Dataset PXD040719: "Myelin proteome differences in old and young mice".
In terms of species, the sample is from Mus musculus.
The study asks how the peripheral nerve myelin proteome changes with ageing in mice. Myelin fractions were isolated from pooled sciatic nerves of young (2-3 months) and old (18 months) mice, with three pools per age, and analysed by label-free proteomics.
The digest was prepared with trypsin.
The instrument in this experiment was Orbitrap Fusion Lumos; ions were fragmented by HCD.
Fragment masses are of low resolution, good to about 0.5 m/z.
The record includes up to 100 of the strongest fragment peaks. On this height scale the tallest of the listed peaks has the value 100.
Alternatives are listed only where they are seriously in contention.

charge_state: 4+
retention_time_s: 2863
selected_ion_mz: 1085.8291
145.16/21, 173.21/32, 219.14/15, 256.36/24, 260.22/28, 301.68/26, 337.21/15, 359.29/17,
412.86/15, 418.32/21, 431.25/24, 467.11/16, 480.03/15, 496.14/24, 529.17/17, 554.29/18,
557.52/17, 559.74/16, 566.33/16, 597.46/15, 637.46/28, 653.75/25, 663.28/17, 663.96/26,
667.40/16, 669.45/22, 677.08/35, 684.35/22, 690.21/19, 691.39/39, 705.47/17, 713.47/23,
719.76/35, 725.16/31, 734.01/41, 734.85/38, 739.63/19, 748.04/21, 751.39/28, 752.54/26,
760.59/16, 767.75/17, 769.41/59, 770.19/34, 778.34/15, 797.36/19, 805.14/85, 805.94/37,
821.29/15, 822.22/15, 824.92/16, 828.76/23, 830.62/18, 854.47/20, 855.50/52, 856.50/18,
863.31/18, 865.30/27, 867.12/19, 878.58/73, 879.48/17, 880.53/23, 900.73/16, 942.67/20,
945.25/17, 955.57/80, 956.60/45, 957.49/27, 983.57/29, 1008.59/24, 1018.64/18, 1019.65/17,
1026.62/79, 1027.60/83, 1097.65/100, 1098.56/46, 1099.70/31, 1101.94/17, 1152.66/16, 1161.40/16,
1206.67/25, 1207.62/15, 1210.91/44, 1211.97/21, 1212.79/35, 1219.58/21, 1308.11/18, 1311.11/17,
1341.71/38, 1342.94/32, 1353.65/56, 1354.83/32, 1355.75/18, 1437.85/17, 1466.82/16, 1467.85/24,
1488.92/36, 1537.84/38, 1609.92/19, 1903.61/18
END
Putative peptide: TAEFQMTFHLFIAAFVGAAATLVSLLTFMIAATYNFAVLK
Confidence: 99%
Modified residues: none | Calculated monoisotopic mass: 4339.2829 Da | Error: +1.0 ppm | Share of listed intensity explained: 45% | Cleavages seen: 19 of 39 | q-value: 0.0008 | Protein match: Myelin proteolipid protein (Plp1, P60202) | Protein positions: 230-269 | Species: Mus musculus
Matched peaks: 1097.65 is y(10) | 805.14 is b(14)^2+ | 1027.60 is b(19)^2+ | 955.57 is y(8) | 1026.62 is y(9) | 878.58 is b(15)^2+ | 769.41 is b(13)^2+ | 1353.65 is b(11) | 1098.56 is y(10) M+1 | 956.60 is y(8) M+1 | 1210.91 is y(11) | 734.01 is b(12)^2+ | 691.39 is y(6) | 1537.84 is b(13) | 1341.71 is y(12) | 1488.92 is y(13) | 173.21 is b(2) | 1354.83 is b(11) M+1 | 260.22 is y(2) | 1206.67 is b(10) | 431.25 is b(4)-H2O | 1008.59 is y(9)-H2O | 1211.97 is y(11) M+1 | 1219.58 is b(23)^2+ | 145.16 is a(2) | 854.47 is y(7) | 1437.85 is y(28)^2+ | 359.29 is y(3) | 1466.82 is b(12) | 1207.62 is b(10) M+1